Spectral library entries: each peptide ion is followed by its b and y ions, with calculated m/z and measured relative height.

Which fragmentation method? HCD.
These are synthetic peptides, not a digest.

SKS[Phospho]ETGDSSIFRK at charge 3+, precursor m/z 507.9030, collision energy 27
(369.219, 100) y6++
(450.282, 94) y3
(216.134, 73) b2
(563.366, 52) y4
(650.398, 43) y5
(570.288, 38) y10++
(505.767, 30) y9++
(737.430, 25) y6
(325.703, 20) y5++
(282.187, 16) y4++
(688.298, 15) b12++
(455.243, 11) y8++
(785.271, 11) b7
(909.479, 11) y8
(426.732, 9) y7++
(852.457, 8) y7
(1010.527, 8) y9
(147.113, 7) y1
(303.214, 7) y2
(225.645, 4) y3++
(959.335, 3) b9
(393.139, 2) b7++
(436.655, 2) b8++
(512.175, 2) b4

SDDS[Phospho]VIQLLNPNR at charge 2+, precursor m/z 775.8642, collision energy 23
(500.258, 100) y4
(386.215, 77) y3
(854.484, 62) y7
(967.568, 59) y8
(613.342, 33) y5
(726.426, 33) y6
(1165.514, 25) b10
(1051.471, 19) b9
(485.092, 10) b4
(175.119, 8) y1
(697.244, 8) b6
(1066.637, 8) y9

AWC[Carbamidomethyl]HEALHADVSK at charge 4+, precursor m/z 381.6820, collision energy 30
(519.277, 100) y5
(234.145, 99) y2
(147.113, 66) y1
(553.783, 65) y10++
(328.672, 58) y6++
(422.868, 57) y11+++
(333.213, 55) y3
(656.336, 45) y6
(448.240, 41) y4
(633.798, 31) y11++
(369.524, 28) y10+++
(258.124, 25) b2
(485.254, 24) y9++
(503.222, 23) b8++
(840.457, 19) y8
(969.500, 19) y9
(684.256, 16) b5
(484.894, 15) y12+++
(596.254, 13) b10++
(420.732, 12) y8++
(385.214, 9) y7++
(755.293, 4) b6
(868.377, 3) b7

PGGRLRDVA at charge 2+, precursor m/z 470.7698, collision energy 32
(376.712, 100) b7++
(368.204, 48) b4
(426.246, 10) b8++
(319.198, 6) b6++
(422.243, 6) y8++
(573.336, 6) y5
(155.081, 3) b2

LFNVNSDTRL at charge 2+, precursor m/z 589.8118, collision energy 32
(918.464, 100) y8
(705.353, 84) y6
(389.251, 36) y3
(804.421, 35) y7
(261.160, 29) b2
(375.203, 27) b3
(591.310, 20) y5
(1065.532, 16) y9
(504.278, 6) y4
(132.102, 5) y1
(474.271, 4) b4
(524.265, 3) b9++
(533.270, 3) y9++
(288.203, 2) y2

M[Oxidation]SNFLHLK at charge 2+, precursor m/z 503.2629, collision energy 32
(397.256, 100) y3
(147.113, 81) y1
(771.451, 78) y6
(260.197, 70) y2
(235.075, 62) b2
(858.483, 62) y7
(657.408, 59) y5
(510.340, 56) y4
(496.186, 25) b4
(609.270, 20) b5
(349.118, 18) b3
(746.329, 14) b6
(373.668, 8) b6++
(429.745, 6) y7++
(386.229, 5) y6++

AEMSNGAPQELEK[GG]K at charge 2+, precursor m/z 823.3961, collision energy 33
(985.531, 100) y7
(201.087, 30) b2
(389.251, 24) y2
(1113.590, 18) y9
(518.293, 13) y3
(1314.665, 12) y11
(1056.568, 10) y8
(631.377, 9) y4
(1227.633, 9) y10
(493.269, 8) y7++
(760.420, 8) y5
(332.127, 6) b3
(147.113, 5) y1
(614.320, 5) y10++
(888.479, 4) y6
(590.224, 3) b6

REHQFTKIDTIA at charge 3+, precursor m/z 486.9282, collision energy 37
(423.210, 100) b3
(276.138, 52) b4++
(799.385, 46) b6
(551.268, 45) b4
(578.299, 32) b9++
(464.243, 27) b7++
(520.785, 27) b8++
(698.337, 26) b5
(286.151, 24) b2
(212.109, 18) b3++
(349.672, 17) b5++
(400.196, 16) b6++
(927.480, 16) b7
(628.823, 15) b10++
(203.139, 9) y2

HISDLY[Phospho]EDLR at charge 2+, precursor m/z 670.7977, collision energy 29
(1090.445, 100) y8
(251.150, 43) b2
(288.203, 41) y2
(1053.392, 24) b8
(1203.529, 19) y9
(888.386, 10) y6
(175.119, 8) y1
(1003.413, 8) y7
(775.302, 5) y5
(338.182, 4) b3
(453.209, 4) b4
(566.293, 4) b5
(938.366, 2) b7
(403.230, 1) y3
(602.268, 1) y9++

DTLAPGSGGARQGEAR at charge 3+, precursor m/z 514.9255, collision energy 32
(571.787, 100) y12++
(607.305, 31) y13++
(663.847, 16) y14++
(246.156, 8) y2
(217.082, 7) b2
(330.166, 7) b3
(523.260, 7) y11++
(401.203, 3) b4
(175.119, 2) y1
(494.750, 2) y10++

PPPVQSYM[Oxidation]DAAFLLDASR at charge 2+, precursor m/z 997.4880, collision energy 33
(948.962, 100) y17++
(333.188, 36) y3
(963.526, 29) y9
(175.119, 11) y1
(195.113, 11) b2
(391.234, 11) b4
(519.293, 11) b5
(892.489, 11) y8
(448.215, 9) y4
(900.435, 9) y16++
(561.299, 8) y5
(821.452, 8) y7
(1475.683, 7) y13
(674.383, 4) y6
(1031.450, 3) b9
(1173.525, 3) b11
(1225.588, 3) y11